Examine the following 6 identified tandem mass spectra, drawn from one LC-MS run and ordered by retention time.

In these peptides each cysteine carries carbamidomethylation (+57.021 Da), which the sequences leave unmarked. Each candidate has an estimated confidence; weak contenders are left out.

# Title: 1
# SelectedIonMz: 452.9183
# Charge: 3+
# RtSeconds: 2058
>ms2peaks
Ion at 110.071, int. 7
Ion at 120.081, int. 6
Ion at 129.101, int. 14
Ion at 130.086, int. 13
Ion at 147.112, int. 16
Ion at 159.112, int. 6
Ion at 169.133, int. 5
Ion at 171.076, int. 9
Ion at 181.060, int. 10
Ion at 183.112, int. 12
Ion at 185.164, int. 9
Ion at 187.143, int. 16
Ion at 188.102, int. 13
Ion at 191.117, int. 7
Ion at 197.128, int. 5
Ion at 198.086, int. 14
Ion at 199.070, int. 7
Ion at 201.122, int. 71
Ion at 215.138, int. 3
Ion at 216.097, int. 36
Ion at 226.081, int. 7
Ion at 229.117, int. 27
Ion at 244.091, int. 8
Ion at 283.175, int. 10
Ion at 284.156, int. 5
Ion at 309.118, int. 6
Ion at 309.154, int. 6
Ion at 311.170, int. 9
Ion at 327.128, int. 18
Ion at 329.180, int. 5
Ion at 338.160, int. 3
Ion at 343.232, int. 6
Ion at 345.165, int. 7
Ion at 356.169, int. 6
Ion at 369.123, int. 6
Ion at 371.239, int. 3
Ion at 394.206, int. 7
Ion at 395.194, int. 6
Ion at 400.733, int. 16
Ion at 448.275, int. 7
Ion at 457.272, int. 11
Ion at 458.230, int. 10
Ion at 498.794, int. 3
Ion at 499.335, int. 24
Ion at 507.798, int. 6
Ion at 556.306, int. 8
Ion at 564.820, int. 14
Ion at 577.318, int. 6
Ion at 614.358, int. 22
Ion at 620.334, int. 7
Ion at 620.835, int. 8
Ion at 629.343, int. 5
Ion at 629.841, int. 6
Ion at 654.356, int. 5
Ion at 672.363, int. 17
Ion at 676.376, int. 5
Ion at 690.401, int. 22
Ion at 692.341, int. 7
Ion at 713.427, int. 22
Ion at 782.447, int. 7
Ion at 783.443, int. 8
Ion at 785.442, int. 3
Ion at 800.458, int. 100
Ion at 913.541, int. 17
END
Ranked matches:
1. VENTISVDRPVK, probability 99%
PTMs: none
Molecular formula: C58H101N17O20
Matched intensity: 70%
Protein's organism: Homo sapiens
Ion assignments:
147.112 y1
343.232 y3
499.335 y4
614.358 y5
713.427 y6
800.458 y7
400.733 y7++
913.541 y8
457.272 y8++
507.798 y9++
564.820 y10++
629.343 y11++
229.117 b2
129.101 y1-H2O
130.086 y1-NH3
782.447 y7-H2O
498.794 y9-H2O++
556.306 y10-NH3++
620.334 y11-H2O++
201.122 a2
169.133 int(PV-CO)
187.143 int(TI-CO)
188.102 int(NT-CO)
197.128 int(PV)
198.086 int(NT-H2O)
215.138 int(TI)
216.097 int(NT)
226.081 int(EN-H2O)
244.091 int(EN)
311.170 int(NTI-H2O)
329.180 int(NTI)
458.230 int(SVDR)
620.835 y11-H2O++ iso1
629.841 y11++ iso1

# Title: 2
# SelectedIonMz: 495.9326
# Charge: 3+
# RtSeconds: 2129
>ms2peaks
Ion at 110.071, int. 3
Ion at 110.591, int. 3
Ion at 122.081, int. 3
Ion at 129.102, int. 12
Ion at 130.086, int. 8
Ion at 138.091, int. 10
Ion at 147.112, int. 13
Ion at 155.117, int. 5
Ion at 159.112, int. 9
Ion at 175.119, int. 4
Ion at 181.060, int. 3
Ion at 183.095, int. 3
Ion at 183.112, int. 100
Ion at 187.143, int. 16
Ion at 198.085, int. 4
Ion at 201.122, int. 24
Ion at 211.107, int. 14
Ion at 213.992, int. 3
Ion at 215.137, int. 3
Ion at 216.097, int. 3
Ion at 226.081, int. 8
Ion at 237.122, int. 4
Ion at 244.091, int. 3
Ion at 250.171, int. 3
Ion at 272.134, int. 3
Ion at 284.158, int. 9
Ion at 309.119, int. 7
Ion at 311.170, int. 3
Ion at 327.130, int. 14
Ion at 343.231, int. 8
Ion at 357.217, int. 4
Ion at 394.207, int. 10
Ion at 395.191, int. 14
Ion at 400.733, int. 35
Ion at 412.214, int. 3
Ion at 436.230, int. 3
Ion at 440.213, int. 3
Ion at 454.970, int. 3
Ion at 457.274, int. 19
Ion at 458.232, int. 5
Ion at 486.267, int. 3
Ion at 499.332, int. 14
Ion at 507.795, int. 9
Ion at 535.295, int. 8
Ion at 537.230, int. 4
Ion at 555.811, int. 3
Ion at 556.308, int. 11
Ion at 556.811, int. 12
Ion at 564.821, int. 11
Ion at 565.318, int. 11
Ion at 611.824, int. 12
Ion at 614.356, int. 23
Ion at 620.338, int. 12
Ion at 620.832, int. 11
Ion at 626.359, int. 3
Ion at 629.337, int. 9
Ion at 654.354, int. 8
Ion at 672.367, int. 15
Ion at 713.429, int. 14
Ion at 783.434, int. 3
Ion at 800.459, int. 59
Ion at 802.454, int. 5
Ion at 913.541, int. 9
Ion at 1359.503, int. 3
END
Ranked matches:
1. EVENTISVDRPVK, probability 99%
PTMs: none
Molecular formula: C63H108N18O23
Matched intensity: 59%
Protein's organism: Homo sapiens
Ion assignments:
147.112 y1
343.231 y3
499.332 y4
250.171 y4++
614.356 y5
713.429 y6
357.217 y6++
800.459 y7
400.733 y7++
913.541 y8
457.274 y8++
507.795 y9++
564.821 y10++
629.337 y11++
129.102 y1-H2O
130.086 y1-NH3
783.434 y7-NH3
555.811 y10-H2O++
556.308 y10-NH3++
620.338 y11-H2O++
620.832 y11-NH3++
211.107 b2-H2O
201.122 a2
187.143 int(TI-CO)
198.085 int(NT-H2O)
215.137 int(TI)
216.097 int(NT)
226.081 int(EN-H2O)
244.091 int(EN)
272.134 int(DR)
458.232 int(SVDR)
556.811 y10-NH3++ iso1
565.318 y10++ iso1

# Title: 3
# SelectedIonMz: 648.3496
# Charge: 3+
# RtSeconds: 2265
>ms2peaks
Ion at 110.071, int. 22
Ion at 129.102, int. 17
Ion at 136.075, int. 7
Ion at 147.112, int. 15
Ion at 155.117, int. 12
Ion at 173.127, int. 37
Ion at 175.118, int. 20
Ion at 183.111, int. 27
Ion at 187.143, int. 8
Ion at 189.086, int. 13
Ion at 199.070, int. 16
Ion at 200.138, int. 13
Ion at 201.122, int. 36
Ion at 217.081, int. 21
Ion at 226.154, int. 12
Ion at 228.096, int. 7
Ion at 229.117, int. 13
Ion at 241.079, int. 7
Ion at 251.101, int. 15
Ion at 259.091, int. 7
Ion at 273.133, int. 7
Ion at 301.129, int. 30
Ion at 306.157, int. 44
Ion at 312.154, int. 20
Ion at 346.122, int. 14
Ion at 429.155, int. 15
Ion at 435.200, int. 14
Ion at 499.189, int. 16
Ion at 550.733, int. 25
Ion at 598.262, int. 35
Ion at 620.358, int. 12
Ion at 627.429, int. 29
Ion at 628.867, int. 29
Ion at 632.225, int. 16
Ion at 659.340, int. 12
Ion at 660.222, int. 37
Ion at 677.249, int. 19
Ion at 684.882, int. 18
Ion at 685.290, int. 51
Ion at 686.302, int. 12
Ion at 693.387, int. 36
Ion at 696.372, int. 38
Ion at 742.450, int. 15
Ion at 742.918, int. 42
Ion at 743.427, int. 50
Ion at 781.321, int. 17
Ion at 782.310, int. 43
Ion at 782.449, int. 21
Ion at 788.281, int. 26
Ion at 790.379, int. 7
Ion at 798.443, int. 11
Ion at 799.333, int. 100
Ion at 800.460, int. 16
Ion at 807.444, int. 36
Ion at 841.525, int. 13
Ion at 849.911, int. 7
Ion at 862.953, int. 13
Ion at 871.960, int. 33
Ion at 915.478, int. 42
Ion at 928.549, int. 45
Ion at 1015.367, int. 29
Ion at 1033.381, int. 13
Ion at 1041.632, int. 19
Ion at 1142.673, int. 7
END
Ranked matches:
1. LSEEVENTISVDRPVKK, probability 99%
PTMs: none
Molecular formula: C83H143N23O30
Matched intensity: 39%
Protein's organism: Homo sapiens
Ion assignments:
147.112 y1
627.429 y5
742.450 y6
841.525 y7
928.549 y8
1041.632 y9
1142.673 y10
628.867 y11++
693.387 y12++
742.918 y13++
807.444 y14++
871.960 y15++
915.478 y16++
201.122 b2
129.102 y1-H2O
620.358 y11-NH3++
684.882 y12-NH3++
798.443 y14-H2O++
862.953 y15-H2O++
183.111 b2-H2O
312.154 b3-H2O
173.127 a2
346.122 int(SEE)

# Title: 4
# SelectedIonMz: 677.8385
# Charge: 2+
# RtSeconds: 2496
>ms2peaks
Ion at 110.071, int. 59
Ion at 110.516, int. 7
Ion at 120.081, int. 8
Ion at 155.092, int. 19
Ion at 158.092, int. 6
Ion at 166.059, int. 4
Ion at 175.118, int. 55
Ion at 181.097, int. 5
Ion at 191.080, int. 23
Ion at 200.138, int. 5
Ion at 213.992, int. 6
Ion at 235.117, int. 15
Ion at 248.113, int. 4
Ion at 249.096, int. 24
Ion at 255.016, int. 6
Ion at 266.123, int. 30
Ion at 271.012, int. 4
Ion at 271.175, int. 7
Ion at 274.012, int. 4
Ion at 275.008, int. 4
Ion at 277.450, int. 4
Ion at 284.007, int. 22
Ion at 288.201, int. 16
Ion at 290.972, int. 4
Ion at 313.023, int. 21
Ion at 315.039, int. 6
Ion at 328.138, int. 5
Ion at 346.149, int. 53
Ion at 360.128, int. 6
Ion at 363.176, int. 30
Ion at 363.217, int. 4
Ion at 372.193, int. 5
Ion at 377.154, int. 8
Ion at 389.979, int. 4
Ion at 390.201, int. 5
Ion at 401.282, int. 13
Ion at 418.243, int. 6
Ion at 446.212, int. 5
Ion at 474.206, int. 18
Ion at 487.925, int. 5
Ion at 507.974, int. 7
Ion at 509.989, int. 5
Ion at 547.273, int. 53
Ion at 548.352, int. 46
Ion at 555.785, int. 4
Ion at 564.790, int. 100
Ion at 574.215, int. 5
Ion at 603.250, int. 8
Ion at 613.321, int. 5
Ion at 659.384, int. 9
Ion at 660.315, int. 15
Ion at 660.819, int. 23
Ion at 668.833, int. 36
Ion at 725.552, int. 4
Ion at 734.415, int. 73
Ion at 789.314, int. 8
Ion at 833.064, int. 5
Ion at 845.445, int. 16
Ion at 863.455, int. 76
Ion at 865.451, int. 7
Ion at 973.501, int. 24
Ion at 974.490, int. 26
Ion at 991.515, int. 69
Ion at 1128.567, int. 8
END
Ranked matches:
1. EPHQEGEFILR, probability 99%
PTMs: none
Molecular formula: C60H91N17O19
Matched intensity: 71%
Protein's organism: Homo sapiens
Ion assignments:
175.118 y1
288.201 y2
401.282 y3
548.352 y4
734.415 y6
863.455 y7
991.515 y8
1128.567 y9
564.790 y9++
613.321 y10++
158.092 y1-NH3
271.175 y2-NH3
659.384 y5-H2O
845.445 y7-H2O
973.501 y8-H2O
974.490 y8-NH3
555.785 y9-H2O++
346.149 b3-H2O
474.206 b4-H2O
603.250 b5-H2O
789.314 b7-H2O
668.833 parent-H2O++
235.117 int(PH)
266.123 int(HQ)
363.176 int(PHQ)
390.201 int(EFI)
110.071 H immonium
120.081 F immonium

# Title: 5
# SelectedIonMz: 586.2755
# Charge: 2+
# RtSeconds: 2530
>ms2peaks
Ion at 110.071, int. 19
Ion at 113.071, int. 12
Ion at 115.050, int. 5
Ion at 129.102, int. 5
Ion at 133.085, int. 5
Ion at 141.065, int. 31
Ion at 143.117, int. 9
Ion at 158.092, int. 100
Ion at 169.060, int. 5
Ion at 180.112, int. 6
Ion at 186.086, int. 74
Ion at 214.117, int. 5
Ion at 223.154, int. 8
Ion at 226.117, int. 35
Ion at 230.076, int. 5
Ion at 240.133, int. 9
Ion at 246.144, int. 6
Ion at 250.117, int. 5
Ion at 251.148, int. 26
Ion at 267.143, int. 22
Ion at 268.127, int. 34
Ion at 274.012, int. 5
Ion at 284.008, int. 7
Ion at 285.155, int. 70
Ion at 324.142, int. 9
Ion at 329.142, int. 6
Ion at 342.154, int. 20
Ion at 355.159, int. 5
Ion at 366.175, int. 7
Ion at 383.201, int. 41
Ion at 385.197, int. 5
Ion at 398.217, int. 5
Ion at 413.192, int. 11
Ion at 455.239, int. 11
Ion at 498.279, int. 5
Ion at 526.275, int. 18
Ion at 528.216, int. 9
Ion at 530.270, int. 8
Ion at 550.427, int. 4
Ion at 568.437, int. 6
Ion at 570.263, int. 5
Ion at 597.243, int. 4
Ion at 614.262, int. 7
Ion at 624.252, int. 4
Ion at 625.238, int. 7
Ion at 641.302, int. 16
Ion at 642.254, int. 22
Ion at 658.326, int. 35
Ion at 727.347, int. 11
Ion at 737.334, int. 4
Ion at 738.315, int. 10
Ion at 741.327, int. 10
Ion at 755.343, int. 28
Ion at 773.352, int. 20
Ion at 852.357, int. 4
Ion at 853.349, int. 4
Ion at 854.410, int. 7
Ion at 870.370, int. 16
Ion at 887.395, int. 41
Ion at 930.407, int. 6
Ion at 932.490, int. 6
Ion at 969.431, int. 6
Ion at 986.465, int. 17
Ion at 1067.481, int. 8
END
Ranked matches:
1. NAVNDAGFHLN, probability 99%
PTMs: none
Molecular formula: C50H74N16O17
Matched intensity: 69%
Protein's organism: Homo sapiens
Ion assignments:
246.144 y2
383.201 y3
530.270 y4
658.326 y6
773.352 y7
887.395 y8
986.465 y9
186.086 b2
285.155 b3
115.050 y1-H2O
366.175 y3-NH3
570.263 y5-NH3
641.302 y6-NH3
755.343 y7-H2O
870.370 y8-NH3
969.431 y9-NH3
169.060 b2-NH3
267.143 b3-H2O
268.127 b3-NH3
158.092 a2
214.117 int(VN)
223.154 int(HL-CO)
230.076 int(ND)
251.148 int(HL)
329.142 int(VND)
342.154 int(GFH)
398.217 int(FHL)
413.192 int(AGFH)
455.239 int(GFHL)
110.071 H immonium

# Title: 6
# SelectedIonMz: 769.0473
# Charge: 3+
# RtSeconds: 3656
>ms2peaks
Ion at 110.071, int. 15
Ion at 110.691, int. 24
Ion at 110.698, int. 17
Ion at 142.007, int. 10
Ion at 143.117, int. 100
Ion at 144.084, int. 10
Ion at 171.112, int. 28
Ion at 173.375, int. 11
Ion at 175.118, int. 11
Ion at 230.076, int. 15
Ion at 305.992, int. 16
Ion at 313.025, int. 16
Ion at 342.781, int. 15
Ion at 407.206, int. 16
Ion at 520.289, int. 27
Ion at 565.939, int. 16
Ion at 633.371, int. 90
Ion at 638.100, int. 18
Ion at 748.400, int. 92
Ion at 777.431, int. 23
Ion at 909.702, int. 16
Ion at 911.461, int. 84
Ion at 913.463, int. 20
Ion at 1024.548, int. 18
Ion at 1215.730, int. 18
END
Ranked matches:
1. AVNDAGFHLNNQLYDIITMR, probability 90%
PTMs: none
Molecular formula: C101H157N29O31S
Matched intensity: 68%
Protein's organism: Homo sapiens
Ion assignments:
175.118 y1
407.206 y3
520.289 y4
633.371 y5
748.400 y6
911.461 y7
1024.548 y8
171.112 b2
143.117 a2
230.076 int(ND)
110.071 H immonium

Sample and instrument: Derived from Homo sapiens. Fragmentation type: HCD.